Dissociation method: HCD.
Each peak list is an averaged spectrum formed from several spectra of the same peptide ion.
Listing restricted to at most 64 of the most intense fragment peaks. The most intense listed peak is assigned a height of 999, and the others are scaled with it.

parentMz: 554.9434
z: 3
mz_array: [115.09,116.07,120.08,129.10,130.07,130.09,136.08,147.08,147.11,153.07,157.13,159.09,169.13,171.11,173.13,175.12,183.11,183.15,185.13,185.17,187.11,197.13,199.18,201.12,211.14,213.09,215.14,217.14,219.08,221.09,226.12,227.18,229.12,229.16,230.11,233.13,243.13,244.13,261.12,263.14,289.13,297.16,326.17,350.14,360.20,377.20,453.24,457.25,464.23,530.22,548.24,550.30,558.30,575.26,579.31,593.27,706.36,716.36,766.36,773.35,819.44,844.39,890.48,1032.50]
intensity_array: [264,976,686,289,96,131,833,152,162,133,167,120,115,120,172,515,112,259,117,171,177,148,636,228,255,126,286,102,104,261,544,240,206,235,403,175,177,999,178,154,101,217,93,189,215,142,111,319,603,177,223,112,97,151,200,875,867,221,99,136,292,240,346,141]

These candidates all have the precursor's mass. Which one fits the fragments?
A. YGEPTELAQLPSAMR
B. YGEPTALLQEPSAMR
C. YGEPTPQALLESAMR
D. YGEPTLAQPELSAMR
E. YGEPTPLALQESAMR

YGEPTPQALLESAMR (C).

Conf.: very high
Fragment assignments: 136.08 imm(Y), 175.12 y1+, 221.09 b2+, 289.13 y2-NH3+, 297.16 int PQA, 350.14 b3+, 377.20 y3+, 464.23 y4+, 530.22 b5-H2O+, 548.24 b5+, 558.30 y10++, 575.26 y5-H2O+, 593.27 y5+, 706.36 y6+, 773.35 b7+, 819.44 y7+, 844.39 b8+, 890.48 y8+